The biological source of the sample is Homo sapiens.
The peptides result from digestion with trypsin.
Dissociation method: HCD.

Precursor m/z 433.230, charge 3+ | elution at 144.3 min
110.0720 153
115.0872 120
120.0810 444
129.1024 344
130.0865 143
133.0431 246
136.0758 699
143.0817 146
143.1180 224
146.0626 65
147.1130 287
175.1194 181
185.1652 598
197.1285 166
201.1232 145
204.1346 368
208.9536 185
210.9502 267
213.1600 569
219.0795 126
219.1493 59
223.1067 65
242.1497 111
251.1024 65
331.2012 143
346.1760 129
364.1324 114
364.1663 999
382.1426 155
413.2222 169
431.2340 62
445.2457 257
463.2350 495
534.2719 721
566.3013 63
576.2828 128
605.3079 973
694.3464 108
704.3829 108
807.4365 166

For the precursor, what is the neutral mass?
That works out to 1296.668 Da: (m/z − 1.00728) × 3.

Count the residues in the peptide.
Number of residues: 12.

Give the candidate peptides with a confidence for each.
LVMSYVAAVC[+57.0215]GK
Confidence: fairly high

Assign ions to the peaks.
115.0872: AA-28 internal, 129.1024: y1-18, 130.0865: y1-17, 133.0431: imm. C(cam), 136.0758: imm. Y, 143.0817: AA internal, 147.1130: y1, 185.1652: a2, 204.1346: y2, 213.1600: b2, 219.0795: MS internal, 223.1067: SY-28 internal, 242.1497: VAA internal, 251.1024: SY internal, 364.1324: MSY-18 internal, 364.1663: y3, 382.1426: MSY internal, 413.2222: b4-18, 431.2340: b4, 463.2350: y4, 534.2719: y5, 576.2828: b5-18, 605.3079: y6, 704.3829: y7

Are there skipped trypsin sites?
No.

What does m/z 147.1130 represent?
mz=147.1130; ion=y1; description=the last residue (K), charge 1+